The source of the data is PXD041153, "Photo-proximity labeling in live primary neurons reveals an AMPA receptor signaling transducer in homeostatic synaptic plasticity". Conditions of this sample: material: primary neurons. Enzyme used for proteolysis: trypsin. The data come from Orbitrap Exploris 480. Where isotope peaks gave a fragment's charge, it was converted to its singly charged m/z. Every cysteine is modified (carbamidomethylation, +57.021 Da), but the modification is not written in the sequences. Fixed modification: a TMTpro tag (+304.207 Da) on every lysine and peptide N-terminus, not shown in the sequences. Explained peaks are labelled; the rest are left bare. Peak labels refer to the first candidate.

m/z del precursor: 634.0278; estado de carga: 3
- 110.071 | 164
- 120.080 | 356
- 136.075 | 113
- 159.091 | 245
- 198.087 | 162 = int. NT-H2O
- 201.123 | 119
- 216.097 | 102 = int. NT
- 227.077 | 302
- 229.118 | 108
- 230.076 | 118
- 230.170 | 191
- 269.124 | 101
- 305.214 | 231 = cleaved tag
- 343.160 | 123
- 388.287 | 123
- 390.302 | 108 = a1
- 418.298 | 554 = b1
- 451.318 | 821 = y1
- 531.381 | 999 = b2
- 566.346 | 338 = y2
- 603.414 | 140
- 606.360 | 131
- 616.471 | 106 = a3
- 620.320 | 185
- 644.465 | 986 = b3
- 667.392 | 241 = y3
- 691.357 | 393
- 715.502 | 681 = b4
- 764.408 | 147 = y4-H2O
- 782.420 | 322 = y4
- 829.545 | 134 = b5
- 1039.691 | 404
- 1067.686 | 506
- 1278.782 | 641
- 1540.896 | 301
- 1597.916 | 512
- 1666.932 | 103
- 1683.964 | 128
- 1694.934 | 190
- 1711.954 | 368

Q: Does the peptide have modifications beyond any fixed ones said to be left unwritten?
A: No, nothing to report.

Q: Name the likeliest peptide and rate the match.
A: ILIANTGMDTDK
How sure: 99%

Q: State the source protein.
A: T-complex protein 1 subunit beta (Cct2, Q5XIM9), residues 237 to 248.